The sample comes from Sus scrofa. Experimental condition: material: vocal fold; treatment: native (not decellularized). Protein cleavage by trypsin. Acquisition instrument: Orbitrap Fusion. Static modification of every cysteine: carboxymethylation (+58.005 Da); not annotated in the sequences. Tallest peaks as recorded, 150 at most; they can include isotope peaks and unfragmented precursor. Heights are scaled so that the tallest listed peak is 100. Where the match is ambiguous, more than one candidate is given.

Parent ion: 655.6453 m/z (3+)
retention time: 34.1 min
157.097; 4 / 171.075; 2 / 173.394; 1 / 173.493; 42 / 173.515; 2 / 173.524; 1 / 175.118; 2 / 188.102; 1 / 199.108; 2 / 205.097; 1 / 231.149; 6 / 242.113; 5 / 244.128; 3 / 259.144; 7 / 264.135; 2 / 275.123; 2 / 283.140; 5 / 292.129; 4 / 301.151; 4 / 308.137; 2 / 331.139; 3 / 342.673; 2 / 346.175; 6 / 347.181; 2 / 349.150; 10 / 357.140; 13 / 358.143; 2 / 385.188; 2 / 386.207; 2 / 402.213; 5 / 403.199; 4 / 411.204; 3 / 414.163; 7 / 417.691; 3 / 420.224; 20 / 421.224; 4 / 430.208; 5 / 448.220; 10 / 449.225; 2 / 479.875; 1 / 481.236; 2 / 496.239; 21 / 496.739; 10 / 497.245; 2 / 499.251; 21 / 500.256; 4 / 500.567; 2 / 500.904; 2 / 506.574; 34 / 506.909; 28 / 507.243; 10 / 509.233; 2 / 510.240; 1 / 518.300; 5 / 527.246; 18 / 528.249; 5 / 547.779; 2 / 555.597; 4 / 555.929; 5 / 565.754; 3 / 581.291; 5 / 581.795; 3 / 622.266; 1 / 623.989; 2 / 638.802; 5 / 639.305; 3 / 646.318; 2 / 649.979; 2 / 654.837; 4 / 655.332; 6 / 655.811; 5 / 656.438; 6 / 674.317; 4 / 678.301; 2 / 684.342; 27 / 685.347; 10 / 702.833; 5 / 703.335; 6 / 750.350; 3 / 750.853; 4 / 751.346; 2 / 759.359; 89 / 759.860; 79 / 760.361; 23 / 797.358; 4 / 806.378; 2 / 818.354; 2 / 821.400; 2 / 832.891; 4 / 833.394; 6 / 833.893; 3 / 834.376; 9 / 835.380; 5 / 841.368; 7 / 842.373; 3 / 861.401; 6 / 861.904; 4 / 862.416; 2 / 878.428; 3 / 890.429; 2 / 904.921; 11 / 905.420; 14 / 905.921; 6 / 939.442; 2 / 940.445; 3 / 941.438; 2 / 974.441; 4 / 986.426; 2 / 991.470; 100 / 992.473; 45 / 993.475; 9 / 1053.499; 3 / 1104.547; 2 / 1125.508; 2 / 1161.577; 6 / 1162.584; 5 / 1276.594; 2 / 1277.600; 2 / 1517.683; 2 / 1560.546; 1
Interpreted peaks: 157.10 = b2; 171.08 = internal P[+15.9949]G; 175.12 = y1; 205.10 = internal GF; 242.11 = internal P[+15.9949]GA; 244.13 = b3; 283.14 = b4-H2O; 292.13 = internal SGF; 301.15 = b4; 308.14 = internal P[+15.9949]GH; 342.67 = y7++; 357.14 = internal P[+15.9949]GAD; 358.14 = internal P[+15.9949]GAD isotope; 386.21 = y4; 411.20 = y8++; 414.16 = internal P[+15.9949]GADG; 420.22 = a5; 421.22 = a5 isotope; 430.21 = b5-H2O; 448.22 = b5; 449.23 = b5 isotope; 496.24 = y10++; 496.74 = y10++ isotope; 497.25 = y10++ 2nd isotope; 527.25 = internal P[+15.9949]GADGI; 528.25 = internal P[+15.9949]GADGI isotope; 581.29 = y12++; 581.80 = y12++ isotope; 638.80 = y13++; 639.31 = y13++ isotope; 649.98 = parent-NH3+++; 674.32 = y14++; 684.34 = y7; 685.35 = y7 isotope; 702.83 = y15++; 703.34 = y15++ isotope; 750.35 = y16-H2O++; 750.85 = y16-NH3++; 759.36 = y16++; 759.86 = y16++ isotope; 760.36 = y16++ 2nd isotope; 821.40 = y8; 832.89 = y17++; 833.39 = y17++ isotope; 833.89 = y17++ 2nd isotope; 861.40 = y18++; 861.90 = y18++ isotope; 878.43 = y9; 904.92 = y19++; 905.42 = y19++ isotope; 905.92 = y19++ 2nd isotope; 974.44 = b11; 991.47 = y10; 992.47 = y10 isotope; 993.48 = y10 2nd isotope; 1104.55 = y11; 1161.58 = y12; 1162.58 = y12 isotope; 1276.59 = y13; 1277.60 = y13 isotope; 1517.68 = y16
Best candidate: GVSGFP[+15.9949]GADGIP[+15.9949]GHP[+15.9949]GQGGPR
Match probability: 45%
Also possible: GVSGFP[+15.9949]GADGIP[+15.9949]GHPGQGGP[+15.9949]R [25%]